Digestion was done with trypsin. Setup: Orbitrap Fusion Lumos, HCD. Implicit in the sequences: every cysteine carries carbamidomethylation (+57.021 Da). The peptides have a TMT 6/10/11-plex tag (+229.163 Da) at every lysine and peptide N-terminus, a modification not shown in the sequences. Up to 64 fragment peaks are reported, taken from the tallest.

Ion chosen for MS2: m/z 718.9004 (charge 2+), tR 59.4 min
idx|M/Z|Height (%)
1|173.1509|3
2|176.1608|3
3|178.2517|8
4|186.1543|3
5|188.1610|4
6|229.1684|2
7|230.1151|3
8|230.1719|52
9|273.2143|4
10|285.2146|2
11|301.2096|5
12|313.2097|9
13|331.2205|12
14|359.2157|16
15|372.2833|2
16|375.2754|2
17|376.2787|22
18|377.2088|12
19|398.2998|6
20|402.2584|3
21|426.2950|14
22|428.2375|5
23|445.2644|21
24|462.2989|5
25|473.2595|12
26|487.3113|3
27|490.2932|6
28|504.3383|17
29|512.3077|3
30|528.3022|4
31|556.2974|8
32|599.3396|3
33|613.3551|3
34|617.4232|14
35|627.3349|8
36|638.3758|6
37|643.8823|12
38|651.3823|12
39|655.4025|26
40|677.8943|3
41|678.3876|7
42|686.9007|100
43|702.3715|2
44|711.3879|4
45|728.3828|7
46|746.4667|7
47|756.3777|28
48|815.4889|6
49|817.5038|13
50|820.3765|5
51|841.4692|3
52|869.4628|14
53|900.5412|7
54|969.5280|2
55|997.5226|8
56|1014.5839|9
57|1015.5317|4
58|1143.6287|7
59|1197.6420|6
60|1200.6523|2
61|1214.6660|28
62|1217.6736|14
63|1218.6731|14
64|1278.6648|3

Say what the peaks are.
230.1719 intact tag, 331.2205 a1, 359.2157 b1, 376.2787 y1, 445.2644 a2, 473.2595 b2, 487.3113 y2-NH3, 504.3383 y2, 556.2974 b3-CH4SO, 617.4232 y3, 627.3349 b4-CH4SO, 686.9007 precursor-CH4SO^2, 746.4667 y4, 756.3777 b5-CH4SO, 817.5038 y5, 820.3765 b5, 869.4628 b6-CH4SO, 900.5412 y6-CH4SO, 997.5226 b7-CH4SO, 1014.5839 y7-CH4SO

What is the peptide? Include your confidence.
ENM[Oxidation]AEIQK
P(correct): 99%

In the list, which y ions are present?
y1, y2, y3, y4 and y5.